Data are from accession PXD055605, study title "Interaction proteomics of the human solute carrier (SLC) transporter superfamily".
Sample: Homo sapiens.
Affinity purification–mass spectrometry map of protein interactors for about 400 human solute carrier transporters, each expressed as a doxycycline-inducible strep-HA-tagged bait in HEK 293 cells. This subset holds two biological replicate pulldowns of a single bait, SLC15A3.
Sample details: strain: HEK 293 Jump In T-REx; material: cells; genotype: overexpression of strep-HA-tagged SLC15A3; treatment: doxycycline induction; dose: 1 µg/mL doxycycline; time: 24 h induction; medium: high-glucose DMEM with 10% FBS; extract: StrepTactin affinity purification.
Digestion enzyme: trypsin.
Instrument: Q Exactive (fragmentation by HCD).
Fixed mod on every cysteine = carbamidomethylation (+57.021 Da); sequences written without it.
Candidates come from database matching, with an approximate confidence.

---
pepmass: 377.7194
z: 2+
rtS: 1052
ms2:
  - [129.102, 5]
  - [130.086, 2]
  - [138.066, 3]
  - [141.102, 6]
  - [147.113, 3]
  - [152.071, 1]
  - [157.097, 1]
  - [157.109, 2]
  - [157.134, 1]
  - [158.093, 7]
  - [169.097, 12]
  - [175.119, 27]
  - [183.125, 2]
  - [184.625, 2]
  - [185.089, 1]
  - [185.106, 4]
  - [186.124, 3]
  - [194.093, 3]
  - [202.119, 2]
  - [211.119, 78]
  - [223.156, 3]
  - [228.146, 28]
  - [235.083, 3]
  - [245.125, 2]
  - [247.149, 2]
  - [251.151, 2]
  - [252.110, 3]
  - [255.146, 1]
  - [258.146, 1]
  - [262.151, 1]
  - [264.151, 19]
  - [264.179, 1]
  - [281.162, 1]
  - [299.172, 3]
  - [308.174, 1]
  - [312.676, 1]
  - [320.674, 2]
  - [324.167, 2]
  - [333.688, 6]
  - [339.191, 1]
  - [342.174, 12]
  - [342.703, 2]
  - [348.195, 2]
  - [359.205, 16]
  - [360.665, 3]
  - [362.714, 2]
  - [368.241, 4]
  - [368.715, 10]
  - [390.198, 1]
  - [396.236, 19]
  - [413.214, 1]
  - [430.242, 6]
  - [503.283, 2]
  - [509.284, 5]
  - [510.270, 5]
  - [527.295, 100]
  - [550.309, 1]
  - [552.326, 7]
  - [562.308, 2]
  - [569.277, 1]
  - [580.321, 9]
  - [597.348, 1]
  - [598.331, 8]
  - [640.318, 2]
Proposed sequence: ARPAPSR (very high)
Mods: none | Calculated monoisotopic mass: 753.4246 Da | Share of listed intensity explained: 82% | Backbone bonds with an ion: 5 of 6 | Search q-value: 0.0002 | Residues the ladder does not order: A1-R2
Assigned peaks: 527.295 is y5, 211.119 is b2-NH3, 228.146 is b2, 175.119 is y1, 264.151 is y5^2, 396.236 is b4, 359.205 is y3, 342.174 is y3-NH3, 169.097 is PA internal, 368.715 is p-H2O^2, 580.321 is b6, 552.326 is a6, 158.093 is y1-NH3, 333.688 is y6-NH3^2, 430.242 is y4, 141.102 is PA-CO internal, 510.270 is y5-NH3, 509.284 is y5-H2O, 368.241 is a4, 247.149 is b5^2, 562.308 is b6-H2O, 245.125 is y2-NH3, 157.109 is y1-H2O, 413.214 is y4-NH3, 255.146 is y5-H2O^2, 262.151 is y2, 308.174 is b3-NH3